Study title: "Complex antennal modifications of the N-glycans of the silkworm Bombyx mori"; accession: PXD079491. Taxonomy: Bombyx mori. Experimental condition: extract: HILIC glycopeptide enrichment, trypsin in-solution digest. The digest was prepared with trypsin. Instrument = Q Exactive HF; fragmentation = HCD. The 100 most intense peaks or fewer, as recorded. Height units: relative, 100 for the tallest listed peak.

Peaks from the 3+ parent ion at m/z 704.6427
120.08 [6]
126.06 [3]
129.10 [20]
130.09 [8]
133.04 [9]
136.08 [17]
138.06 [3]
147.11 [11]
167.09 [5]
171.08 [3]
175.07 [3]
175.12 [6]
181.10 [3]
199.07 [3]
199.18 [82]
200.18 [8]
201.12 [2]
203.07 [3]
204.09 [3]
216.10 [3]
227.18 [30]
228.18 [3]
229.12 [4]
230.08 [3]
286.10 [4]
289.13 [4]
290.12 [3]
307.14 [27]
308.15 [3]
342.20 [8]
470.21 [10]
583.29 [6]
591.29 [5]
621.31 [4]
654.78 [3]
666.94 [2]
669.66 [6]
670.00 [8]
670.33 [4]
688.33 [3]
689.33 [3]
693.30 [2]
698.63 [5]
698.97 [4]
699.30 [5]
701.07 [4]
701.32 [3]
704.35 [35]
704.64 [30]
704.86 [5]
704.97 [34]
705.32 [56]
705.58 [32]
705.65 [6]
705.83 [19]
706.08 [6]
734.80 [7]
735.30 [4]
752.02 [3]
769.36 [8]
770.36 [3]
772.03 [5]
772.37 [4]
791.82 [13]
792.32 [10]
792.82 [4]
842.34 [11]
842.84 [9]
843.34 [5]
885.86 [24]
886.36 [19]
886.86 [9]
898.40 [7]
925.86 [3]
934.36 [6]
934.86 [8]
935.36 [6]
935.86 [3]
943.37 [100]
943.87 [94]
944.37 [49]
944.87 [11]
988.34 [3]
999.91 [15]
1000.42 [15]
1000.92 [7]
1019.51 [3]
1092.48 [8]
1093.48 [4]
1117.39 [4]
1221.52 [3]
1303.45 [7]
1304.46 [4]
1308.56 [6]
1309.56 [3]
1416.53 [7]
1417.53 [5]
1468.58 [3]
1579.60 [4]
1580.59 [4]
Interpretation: LLDSTNC[+57.0215]SEH[+57.0215]EGELYC[+57.0215]K
Match probability: 0.90
Runners-up: n/a
Elemental formula: C86H134N24O34S2 | Monoisotopic mass: 2110.8936 Da | Precursor error: +6.0 ppm | Matched intensity: 73% | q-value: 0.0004 | Protein: Muscle LIM protein (692826, Q2F677) | Protein positions: 44-60 | Organism: Bombyx mori | Precursor neutral mass: 2110.906 Da
Fragment ions:
mz,ion
129.10,y1-H2O
130.09,y1-NH3
133.04,imm C(cam)
136.08,imm Y
147.11,y1
175.07,internal DS-CO
199.18,a2
200.18,a2 isotope
201.12,internal LD-CO
203.07,internal DS
216.10,internal TN
227.18,b2
228.18,b2 isotope
229.12,internal LD
289.13,y2-H2O
290.12,y2-NH3
307.14,y2
308.15,y2 isotope
342.20,b3
470.21,y3
583.29,y4
654.78,y10^2+
666.94,y16^3+
698.63,precursor-H2O^3+
698.97,precursor-H2O^3+ isotope
699.30,precursor-H2O^3+ 2nd isotope
704.64,precursor^3+
704.97,precursor^3+ isotope
734.80,y11^2+
735.30,y11^2+ isotope
769.36,y6
770.36,y6 isotope
791.82,y12^2+
792.32,y12^2+ isotope
792.82,y12^2+ 2nd isotope
842.34,y13^2+
842.84,y13^2+ isotope
843.34,y13^2+ 2nd isotope
885.86,y14^2+
886.36,y14^2+ isotope
886.86,y14^2+ 2nd isotope
898.40,y7
934.36,y15-H2O^2+
934.86,y15-NH3^2+
935.36,y15-NH3^2+ isotope
935.86,y15-NH3^2+ 2nd isotope
943.37,y15^2+
943.87,y15^2+ isotope
944.37,y15^2+ 2nd isotope
944.87,y15^2+ 3rd isotope
999.91,y16^2+
1000.42,y16^2+ isotope
1000.92,y16^2+ 2nd isotope
1092.48,y8
1093.48,y8 isotope
1221.52,y9
1308.56,y10
1309.56,y10 isotope
1468.58,y11